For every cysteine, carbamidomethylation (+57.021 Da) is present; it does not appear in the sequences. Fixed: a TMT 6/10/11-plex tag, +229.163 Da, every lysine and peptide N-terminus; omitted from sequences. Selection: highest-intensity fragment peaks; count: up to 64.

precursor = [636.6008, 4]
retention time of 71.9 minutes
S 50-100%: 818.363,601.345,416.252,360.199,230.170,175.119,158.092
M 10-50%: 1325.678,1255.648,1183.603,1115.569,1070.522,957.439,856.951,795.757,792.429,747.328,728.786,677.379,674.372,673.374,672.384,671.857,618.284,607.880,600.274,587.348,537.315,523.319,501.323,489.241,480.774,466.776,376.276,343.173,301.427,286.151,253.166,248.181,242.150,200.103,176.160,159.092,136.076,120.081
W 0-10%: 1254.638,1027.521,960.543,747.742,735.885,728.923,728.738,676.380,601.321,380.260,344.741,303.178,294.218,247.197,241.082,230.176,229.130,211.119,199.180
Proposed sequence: KEDELQAALLRAEEEGGAR, almost certain, 99%
Formula: C102[13C]8H185N29[15N]2O37
Monoisotopic mass: 2542.3757 Da
Error: -0.6 ppm
Share of listed intensity explained: 71%
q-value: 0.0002
Protein match: Myosin-14 (Myh14, Q6URW6)
Neutral mass: 2542.374 Da
Order not fixed by the main ion series: E2-D3, L10-R11, G17-A18
Ion assignments: 175.119 (y1 +R); 303.178 (y3 +GA); 360.199 (y4 +G); 489.241 (y5 +E); 618.284 (y6 +E); 747.328 (y7 +E); 818.363 (y8 +A); 671.857 (y13^2); 735.885 (y14^2 +Q); 792.429 (y15^2 +L); 856.951 (y16^2 +E); 294.218 (b1^2 +K); 416.252 (b3^2 +ED); 960.543 (b4 +E); 480.774 (b4^2); 537.315 (b5^2 +L); 601.345 (b6^2 +Q); 672.384 (b8^2 +AA); 728.923 (b9^2 +L); 728.738 (b15^3); 747.742 (b16^3 +G); 158.092 (y1-17); 229.130 (y2-17); 286.151 (y3-17); 343.173 (y4-17); 600.274 (y6-18); 957.439 (y9-17); 1070.522 (y10-17); 1183.603 (y11-17); 1254.638 (y12-17); 1325.678 (y13-17); 200.103 (internal QA); 242.150 (internal LQ); 230.170 (whole tag)

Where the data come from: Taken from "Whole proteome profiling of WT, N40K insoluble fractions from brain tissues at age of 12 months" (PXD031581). The origin of the sample is Mus musculus. Sample details: run type: fraction series; material: hippocampus; time: 12 months of age; extract: RIPA-insoluble fraction (8 M urea, 2% SDS); tmt mix: wild type and N40K transgenic; fraction: 33. Enzyme: trypsin. Acquired on Q Exactive HF with HCD.